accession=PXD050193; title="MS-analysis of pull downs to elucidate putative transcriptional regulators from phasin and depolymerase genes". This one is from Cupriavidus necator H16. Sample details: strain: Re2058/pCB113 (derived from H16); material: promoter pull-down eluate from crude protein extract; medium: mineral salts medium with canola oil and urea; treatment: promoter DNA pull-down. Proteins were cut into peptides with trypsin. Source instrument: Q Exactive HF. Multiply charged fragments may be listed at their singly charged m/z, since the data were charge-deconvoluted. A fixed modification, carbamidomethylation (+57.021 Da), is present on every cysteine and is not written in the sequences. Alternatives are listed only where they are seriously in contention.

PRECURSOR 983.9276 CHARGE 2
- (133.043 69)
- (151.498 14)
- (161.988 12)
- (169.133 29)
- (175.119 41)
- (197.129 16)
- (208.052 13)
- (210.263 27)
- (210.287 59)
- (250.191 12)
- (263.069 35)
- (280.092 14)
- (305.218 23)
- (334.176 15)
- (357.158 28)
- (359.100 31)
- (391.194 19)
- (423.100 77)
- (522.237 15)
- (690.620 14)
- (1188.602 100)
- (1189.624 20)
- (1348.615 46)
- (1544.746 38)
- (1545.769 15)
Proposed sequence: M[+15.9949]DCPVCPQTQLVMSER
Match confidence: probable
Modifications: oxidation on M1; Elemental formula: C78H131N23O28S4; Neutral mass: 1965.841 Da; Order not shown by the fragments: M1-D2, P4-C6, P7-V12, S14-E15
What each peak is:
133.043 → immonium C(cam)
169.133 → internal PV-CO
175.119 → y1+
197.129 → internal PV
263.069 → b2+
357.158 → internal CPV
359.100 → b3-CH4SO+
391.194 → y3+
423.100 → b3+
522.237 → y4+
1188.602 → y10+
1544.746 → y13+